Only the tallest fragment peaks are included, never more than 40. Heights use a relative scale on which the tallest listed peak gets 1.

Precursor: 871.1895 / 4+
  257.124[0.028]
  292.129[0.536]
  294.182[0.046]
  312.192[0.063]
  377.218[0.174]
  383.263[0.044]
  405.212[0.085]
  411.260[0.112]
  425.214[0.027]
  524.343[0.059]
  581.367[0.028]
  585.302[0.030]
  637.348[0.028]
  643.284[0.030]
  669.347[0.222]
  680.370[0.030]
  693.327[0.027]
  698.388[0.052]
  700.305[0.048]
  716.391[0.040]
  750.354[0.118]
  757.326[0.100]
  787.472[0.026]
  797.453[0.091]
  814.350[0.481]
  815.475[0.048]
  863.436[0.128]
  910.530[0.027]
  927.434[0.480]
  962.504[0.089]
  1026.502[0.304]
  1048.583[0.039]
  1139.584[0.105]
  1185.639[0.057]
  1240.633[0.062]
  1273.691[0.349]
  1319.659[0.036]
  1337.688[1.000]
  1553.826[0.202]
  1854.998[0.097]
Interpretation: AGQSVVGNHVNYANSESLTPDGVHGFLASLLAEK
Reliability: low
Observed mass: 3480.729 Da
Peak annotations: y15 (1553.826), y18 (1854.998), b3 (257.124), b5-H2O (425.214)

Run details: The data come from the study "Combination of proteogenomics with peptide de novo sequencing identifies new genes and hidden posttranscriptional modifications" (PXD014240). Sample source (organism): Sordaria macrospora. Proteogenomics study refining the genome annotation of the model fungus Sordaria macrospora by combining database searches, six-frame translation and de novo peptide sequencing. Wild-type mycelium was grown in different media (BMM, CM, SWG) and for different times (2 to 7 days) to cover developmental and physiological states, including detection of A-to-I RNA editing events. Sample details: strain: R19027 (wild type); genotype: wild type; genome: PRJNA391581; material: mycelium; time: 7 days; medium: BMM liquid medium; method: trypsin digestion, pH 8. Proteolysis was carried out with trypsin.